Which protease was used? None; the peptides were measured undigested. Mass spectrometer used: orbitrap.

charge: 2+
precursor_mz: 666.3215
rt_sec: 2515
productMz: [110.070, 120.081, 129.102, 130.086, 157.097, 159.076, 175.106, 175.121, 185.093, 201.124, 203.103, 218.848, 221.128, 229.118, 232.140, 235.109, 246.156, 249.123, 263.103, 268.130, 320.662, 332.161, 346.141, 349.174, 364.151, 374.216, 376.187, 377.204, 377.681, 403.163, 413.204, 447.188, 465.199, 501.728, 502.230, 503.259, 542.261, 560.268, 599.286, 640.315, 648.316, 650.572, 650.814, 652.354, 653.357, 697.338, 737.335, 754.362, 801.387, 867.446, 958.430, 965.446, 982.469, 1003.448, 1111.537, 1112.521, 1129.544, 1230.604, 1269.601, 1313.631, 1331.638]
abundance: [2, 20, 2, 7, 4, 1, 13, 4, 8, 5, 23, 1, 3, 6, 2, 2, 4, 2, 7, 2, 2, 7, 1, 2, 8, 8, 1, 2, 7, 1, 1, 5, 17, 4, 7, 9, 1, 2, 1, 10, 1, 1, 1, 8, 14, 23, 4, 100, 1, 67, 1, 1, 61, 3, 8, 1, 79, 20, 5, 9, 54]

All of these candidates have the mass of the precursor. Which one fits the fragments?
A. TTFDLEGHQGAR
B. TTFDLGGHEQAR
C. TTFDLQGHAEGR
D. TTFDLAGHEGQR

B, peptide TTFDLGGHEQAR. Matched b and y fragment ions: 10 for A, 16 for B, 10 for C and 9 for D.

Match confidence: firm
Fragment assignments:
| m/z | ion |
|---|---|
| 175.121 | y1 |
| 246.156 | y2 |
| 374.216 | y3 |
| 503.259 | y4 |
| 640.315 | y5 |
| 697.338 | y6 |
| 349.174 | y6²⁺ |
| 754.362 | y7 |
| 377.681 | y7²⁺ |
| 867.446 | y8 |
| 982.469 | y9 |
| 1129.544 | y10 |
| 1230.604 | y11 |
| 203.103 | b2 |
| 465.199 | b4 |
| 958.430 | b9 |
| 737.335 | y7-NH3 |
| 965.446 | y9-NH3 |
| 1111.537 | y10-H2O |
| 1112.521 | y10-NH3 |
| 185.093 | b2-H2O |
| 332.161 | b3-H2O |
| 447.188 | b4-H2O |
| 560.268 | b5-H2O |
| 175.106 | a2 |
| 1331.638 | precursor |
| 201.124 | int DL-CO |
| 221.128 | int TF-CO |
| 229.118 | int DL |
| 235.109 | int FD-CO |
| 249.123 | int TF |
| 263.103 | int FD |
| 346.141 | int TFD-H2O |
| 364.151 | int TFD |
| 376.187 | int FDL |
| 110.070 | immonium H |
| 120.081 | immonium F |